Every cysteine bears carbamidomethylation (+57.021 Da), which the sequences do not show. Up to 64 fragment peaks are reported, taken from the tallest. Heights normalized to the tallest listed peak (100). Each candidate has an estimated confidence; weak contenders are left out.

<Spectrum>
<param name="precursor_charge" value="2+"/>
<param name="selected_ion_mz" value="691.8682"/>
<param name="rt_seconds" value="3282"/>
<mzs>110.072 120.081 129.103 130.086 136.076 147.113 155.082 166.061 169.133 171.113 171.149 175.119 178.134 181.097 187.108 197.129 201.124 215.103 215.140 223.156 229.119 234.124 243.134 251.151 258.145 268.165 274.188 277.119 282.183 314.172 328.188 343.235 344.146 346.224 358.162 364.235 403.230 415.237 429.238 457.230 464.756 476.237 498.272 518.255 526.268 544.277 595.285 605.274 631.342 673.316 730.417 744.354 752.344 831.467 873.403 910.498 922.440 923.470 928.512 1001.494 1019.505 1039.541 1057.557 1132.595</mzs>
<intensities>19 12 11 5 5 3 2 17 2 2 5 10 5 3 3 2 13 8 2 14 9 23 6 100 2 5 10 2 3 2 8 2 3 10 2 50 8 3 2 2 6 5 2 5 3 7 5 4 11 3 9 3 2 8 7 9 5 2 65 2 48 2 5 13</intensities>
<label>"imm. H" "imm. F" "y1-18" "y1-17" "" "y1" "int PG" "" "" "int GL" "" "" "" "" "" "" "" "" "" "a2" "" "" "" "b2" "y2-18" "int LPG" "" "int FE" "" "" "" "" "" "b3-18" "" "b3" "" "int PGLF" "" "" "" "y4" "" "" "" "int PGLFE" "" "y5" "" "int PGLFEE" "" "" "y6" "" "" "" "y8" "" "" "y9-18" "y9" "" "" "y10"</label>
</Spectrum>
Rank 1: IHLPGLFEEAEK 0.99
Modified residues: none
Molecular formula: C64H99N15O19
Share of listed intensity explained: 53%
Neutral mass: 1381.722 Da
Stretches of unproven order: I1-H2, G5-L6, E9-E11

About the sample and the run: The sample analysed here came from Homo sapiens. Frag. method: HCD.